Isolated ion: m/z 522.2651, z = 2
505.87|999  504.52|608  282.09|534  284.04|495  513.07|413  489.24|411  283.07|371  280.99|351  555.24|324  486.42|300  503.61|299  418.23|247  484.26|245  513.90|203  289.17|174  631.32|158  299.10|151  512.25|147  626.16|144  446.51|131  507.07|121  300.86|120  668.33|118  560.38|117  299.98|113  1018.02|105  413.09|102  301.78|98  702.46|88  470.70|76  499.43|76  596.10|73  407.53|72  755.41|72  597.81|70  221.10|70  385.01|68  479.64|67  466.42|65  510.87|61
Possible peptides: {"GAAAAAAAAEGGR": "firm"}
Modifications: none
Formula: C41H70N16O16
Monoisotopic mass: 1042.5156 Da
Mass error: +0.1 ppm
Cleavages seen: 6 of 12
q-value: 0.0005
Species: Nephila pilipes
Precursor neutral mass: 1042.516 Da
Assigned peaks: y(6)++ = 280.99; y(3) = 289.17; b(6) = 413.09; y(4) = 418.23; b(7)-H2O = 466.42; b(7) = 484.26; y(5) = 489.24; prec-H2O++ = 513.07; b(8) = 555.24; y(6) = 560.38; y(7) = 631.32; y(8) = 702.46

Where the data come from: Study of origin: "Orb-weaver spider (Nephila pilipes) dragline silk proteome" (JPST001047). Source organism: Nephila pilipes. Recorded for this sample: material: dragline silk. Peptides were produced with trypsin as the protease. MS/MS acquired on LTQ Orbitrap. Fragment tolerance: 0.5 m/z.